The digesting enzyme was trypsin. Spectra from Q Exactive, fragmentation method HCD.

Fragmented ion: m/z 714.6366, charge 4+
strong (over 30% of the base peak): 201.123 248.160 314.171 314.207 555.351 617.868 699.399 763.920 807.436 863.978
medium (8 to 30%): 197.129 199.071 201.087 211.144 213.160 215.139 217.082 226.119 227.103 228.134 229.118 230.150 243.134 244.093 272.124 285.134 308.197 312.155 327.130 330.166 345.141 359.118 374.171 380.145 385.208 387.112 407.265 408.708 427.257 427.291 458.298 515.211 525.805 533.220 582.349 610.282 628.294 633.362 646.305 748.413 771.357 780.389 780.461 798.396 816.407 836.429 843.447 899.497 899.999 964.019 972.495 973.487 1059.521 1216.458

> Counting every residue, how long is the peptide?
26 residues long.

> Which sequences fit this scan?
{"STQDTIVALEALSEYALNRPQPPITK": "99%"}

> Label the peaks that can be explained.
197.13: int(TI-H2O), 199.07: int(DT-H2O), 201.09: int(EA), 201.12: int(LS), 211.14: int(PI), 213.16: int(IV), 215.14: int(TI), 217.08: int(DT), 226.12: int(PQ), 228.13: int(LN), 230.15: y2-H2O, 243.13: int(LE), 244.09: int(QD), 248.16: y2, 308.20: int(PPI), 312.16: int(DTI-H2O), 314.17: int(ALE), 314.21: int(TIV), 327.13: int(TQD-H2O), 330.17: int(DTI), 345.14: int(TQD), 380.15: int(SEY), 385.21: int(ALEA), 427.26: int(LEAL), 458.30: y4, 515.21: b5-H2O, 525.81: y9^2+, 533.22: b5, 555.35: y5, 582.35: y10^2+, 617.87: y11^2+, 628.29: b6-H2O, 646.31: b6, 699.40: y12^2+, 763.92: y13^2+, 780.46: y7, 798.40: b8-H2O, 807.44: y14^2+, 816.41: b8, 863.98: y15^2+, 899.50: y16^2+, 900.00: y16^2+ 13C, 964.02: y17^2+

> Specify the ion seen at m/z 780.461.
What appears at m/z 780.461 is y7, namely the last 7 residues (PQPPITK), charge 1+.

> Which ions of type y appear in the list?
y2, y4, y5, y7, y9, y10, y11, y12, y13, y14, y15, y16 and y17.

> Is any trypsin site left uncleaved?
The peptide contains none.